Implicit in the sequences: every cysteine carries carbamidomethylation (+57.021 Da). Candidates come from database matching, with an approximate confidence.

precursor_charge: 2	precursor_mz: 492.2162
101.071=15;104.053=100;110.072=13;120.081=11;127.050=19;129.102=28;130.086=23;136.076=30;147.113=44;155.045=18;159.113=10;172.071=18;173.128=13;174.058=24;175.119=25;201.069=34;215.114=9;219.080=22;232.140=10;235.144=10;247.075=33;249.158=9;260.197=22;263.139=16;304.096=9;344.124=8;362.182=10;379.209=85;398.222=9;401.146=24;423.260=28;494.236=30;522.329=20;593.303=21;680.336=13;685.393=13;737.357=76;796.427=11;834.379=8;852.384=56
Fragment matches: y1 +R = 175.119; y2 +G = 232.140; y3 +F = 379.209; y4 +D = 494.236; y5 +V = 593.303; y6 +S = 680.336; y7 +G = 737.357; y8 +D = 852.384; b2 +MD = 247.075; b3 +G = 304.096; y2-NH3 = 215.114; y3-NH3 = 362.182; y8-H2O = 834.379; a2 = 219.080; immonium M = 104.053; immonium F = 120.081
Rank 1: MDGSVDFGR
ID confidence: secure
Next best: none
Elemental formula: C40H62N12O15S | Cleavages seen: 8 of 8 | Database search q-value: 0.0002 | Measured neutral mass: 982.418 Da | Order not shown by the fragments: none

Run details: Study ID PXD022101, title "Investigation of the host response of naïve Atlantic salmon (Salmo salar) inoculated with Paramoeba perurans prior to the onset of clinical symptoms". The specimen is from Salmo salar. Sample conditions: material: blood serum. Enzymatic digestion was performed using trypsin. The instrument was Q Exactive, and the fragmentation method was HCD.